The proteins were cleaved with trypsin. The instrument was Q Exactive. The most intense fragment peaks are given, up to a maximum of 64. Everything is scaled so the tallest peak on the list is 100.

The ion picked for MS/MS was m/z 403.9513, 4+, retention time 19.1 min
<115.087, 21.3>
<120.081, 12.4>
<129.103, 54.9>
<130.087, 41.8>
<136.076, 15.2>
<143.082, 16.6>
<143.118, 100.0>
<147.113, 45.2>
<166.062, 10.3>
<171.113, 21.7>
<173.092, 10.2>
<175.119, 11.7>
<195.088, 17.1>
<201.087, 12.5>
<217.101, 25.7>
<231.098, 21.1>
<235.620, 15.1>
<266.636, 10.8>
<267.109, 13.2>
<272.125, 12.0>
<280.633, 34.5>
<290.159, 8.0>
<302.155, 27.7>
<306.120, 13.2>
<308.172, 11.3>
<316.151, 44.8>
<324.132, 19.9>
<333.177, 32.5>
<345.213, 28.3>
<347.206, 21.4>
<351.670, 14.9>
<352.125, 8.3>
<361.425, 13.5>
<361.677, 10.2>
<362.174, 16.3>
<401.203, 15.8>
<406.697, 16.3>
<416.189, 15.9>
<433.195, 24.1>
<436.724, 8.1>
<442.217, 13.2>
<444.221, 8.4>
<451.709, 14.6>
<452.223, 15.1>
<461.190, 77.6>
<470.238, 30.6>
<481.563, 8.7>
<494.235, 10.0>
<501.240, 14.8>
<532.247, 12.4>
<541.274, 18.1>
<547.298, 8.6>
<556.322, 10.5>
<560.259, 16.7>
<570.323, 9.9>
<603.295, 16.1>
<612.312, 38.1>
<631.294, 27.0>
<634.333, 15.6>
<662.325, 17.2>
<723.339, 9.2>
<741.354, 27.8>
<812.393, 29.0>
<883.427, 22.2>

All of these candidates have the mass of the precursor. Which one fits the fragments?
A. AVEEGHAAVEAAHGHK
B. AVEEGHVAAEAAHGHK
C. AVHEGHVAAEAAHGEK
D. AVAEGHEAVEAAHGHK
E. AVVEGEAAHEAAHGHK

Option C, AVHEGHVAAEAAHGEK.

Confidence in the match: 0.99
Annotated peaks: 115.087 = internal-AA-CO, 129.103 = y1-H2O, 130.087 = y1-NH3, 143.082 = internal-AA, 143.118 = a2, 147.113 = y1, 171.113 = b2, 173.092 = internal-AE-CO, 195.088 = internal-GH, 201.087 = internal-AE, 235.620 = y4^2+, 267.109 = internal-HE, 272.125 = internal-AAE, 290.159 = b3-H2O, 306.120 = internal-HEG-H2O, 308.172 = b3, 316.151 = b6^2+, 324.132 = internal-HEG, 333.177 = y3, 361.425 = y14^4+, 361.677 = y14^4+ isotope, 362.174 = y7-H2O^2+, 401.203 = b8^2+, 406.697 = y8^2+, 436.724 = b9^2+, 442.217 = y9^2+, 452.223 = y4-H2O, 461.190 = internal-HEGH, 470.238 = y4, 481.563 = y14^3+, 494.235 = b5, 501.240 = b10^2+, 541.274 = y5, 612.312 = y6, 631.294 = b6, 723.339 = y7-H2O, 741.354 = y7, 812.393 = y8, 883.427 = y9